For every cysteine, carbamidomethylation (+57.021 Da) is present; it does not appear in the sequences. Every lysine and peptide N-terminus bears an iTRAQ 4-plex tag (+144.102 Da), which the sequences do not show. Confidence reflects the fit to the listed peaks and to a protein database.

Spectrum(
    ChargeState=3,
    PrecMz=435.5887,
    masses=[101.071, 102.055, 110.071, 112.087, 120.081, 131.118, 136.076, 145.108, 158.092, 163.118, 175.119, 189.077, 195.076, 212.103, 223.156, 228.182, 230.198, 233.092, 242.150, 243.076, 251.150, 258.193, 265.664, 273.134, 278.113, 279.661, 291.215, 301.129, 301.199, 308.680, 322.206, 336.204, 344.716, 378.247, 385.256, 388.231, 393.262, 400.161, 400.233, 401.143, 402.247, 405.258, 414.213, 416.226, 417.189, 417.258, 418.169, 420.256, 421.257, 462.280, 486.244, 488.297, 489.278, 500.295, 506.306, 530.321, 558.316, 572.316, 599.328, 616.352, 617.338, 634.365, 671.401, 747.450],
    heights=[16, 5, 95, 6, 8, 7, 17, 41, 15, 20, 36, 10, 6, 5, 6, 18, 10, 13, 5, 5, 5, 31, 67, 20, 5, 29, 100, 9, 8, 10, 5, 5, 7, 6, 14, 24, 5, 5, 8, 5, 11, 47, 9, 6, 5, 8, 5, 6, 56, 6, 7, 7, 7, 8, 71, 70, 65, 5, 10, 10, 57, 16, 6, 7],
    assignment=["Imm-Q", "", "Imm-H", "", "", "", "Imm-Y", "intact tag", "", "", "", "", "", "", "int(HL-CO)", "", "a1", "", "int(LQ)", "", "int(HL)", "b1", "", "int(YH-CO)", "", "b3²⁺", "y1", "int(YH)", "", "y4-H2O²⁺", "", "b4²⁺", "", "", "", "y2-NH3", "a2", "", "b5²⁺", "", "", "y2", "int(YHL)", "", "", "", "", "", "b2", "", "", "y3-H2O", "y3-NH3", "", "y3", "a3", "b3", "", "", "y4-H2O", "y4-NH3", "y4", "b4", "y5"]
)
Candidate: LYHLQTNK (0.99)
Molecular formula: C54[13C]6H97N15[15N]2O15; Monoisotopic mass: 1303.7492 Da; Precursor mass error: -3.8 ppm; Bond coverage: 7 of 7; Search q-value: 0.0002

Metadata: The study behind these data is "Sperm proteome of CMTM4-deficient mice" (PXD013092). Source species: Mus musculus. Experimental condition: material: sperm; itraq mix: Cmtm4 knockout and wild type. The digesting enzyme was trypsin. Recorded on Q Exactive.